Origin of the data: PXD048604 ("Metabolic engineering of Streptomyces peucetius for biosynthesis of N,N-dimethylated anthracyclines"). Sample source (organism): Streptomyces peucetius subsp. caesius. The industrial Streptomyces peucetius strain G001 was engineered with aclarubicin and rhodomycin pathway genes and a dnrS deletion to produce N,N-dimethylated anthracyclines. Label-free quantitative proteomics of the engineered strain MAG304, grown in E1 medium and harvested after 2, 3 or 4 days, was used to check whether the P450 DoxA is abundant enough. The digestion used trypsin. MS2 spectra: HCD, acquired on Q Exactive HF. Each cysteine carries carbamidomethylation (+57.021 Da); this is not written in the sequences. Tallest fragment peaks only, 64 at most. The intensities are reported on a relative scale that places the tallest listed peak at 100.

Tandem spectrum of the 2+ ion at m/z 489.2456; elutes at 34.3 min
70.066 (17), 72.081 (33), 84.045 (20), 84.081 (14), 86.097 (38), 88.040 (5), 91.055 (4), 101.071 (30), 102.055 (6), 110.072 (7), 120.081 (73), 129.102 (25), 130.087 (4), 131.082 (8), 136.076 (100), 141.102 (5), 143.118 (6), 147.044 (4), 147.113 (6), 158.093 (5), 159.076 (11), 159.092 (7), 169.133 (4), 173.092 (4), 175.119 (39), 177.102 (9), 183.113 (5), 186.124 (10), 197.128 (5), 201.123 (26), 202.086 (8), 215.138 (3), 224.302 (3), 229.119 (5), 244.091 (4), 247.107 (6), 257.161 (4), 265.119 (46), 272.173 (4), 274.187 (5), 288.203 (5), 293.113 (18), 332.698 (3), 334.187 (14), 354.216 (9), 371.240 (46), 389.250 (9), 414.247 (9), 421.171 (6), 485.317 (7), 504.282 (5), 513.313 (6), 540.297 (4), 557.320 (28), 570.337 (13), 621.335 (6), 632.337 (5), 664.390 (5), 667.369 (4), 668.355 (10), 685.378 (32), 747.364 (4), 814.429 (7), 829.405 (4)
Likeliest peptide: YEQWPVR
Est. probability: 0.99
Precursor mass error: -0.0 ppm
Bond coverage: 6 of 6
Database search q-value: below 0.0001
Measured neutral mass: 976.477 Da
Order not fixed by the main ion series: none
Fragment annotation: 70.07 imm. P; 72.08 imm. V; 84.05 imm. E-18; 101.07 imm. Q; 102.06 imm. E; 136.08 imm. Y; 158.09 y1-17; 159.09 imm. W; 169.13 internal-PV-28; 175.12 y1; 197.13 internal-PV; 257.16 y2-17; 265.12 a2; 274.19 y2; 293.11 b2; 354.22 y3-17; 371.24 y3; 421.17 b3; 540.30 y4-17; 557.32 y4; 668.36 y5-17; 685.38 y5; 814.43 y6
Probably mixed in: RVTGVGFDQDTLR (3+), giving 288.20 y2; 389.25 y3; 414.25 b4; 513.31 b5; 570.34 b6; 632.34 y5; 747.36 y6